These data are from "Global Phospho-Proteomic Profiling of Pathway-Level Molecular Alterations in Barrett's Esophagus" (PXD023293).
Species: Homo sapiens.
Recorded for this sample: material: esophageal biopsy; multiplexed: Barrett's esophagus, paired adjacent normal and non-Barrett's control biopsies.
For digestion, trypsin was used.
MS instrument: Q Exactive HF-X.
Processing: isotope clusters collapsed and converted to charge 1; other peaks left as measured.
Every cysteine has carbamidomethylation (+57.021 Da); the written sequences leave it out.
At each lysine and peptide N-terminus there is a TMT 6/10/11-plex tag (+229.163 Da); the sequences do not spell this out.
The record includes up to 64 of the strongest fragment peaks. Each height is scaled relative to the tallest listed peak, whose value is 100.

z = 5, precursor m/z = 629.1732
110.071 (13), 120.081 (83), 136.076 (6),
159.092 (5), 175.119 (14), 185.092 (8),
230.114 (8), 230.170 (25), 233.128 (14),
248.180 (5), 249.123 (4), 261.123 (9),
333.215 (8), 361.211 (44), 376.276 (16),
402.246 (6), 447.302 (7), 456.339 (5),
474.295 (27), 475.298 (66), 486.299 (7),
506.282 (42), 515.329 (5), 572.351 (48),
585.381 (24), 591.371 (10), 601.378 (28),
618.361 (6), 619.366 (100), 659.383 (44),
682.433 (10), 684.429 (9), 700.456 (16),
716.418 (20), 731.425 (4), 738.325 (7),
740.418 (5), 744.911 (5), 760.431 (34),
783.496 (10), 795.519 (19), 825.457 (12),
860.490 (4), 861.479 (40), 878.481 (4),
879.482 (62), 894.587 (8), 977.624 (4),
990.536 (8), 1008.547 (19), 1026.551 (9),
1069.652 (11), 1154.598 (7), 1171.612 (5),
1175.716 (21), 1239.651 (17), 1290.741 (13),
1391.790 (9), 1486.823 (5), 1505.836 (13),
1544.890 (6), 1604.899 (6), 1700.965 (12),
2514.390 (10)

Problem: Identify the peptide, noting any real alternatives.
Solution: LLEPLVTQVTTLVNTN(+0.98)SKGPSNK, 0.98

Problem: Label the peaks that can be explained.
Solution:
- tag ion, 230.170
- b3, 585.381
- y7, 1175.716
- b5, 795.519
- y1, 376.276
- y10, 1505.836
- y8, 1290.741
- y12-NH3, 1700.965
- b4, 682.433
- y9, 1391.790
- b6, 894.587
- y11, 1604.899
- y10-NH3++, 744.911
- b2, 456.339
- y5, 731.425
- b7-H2O, 977.624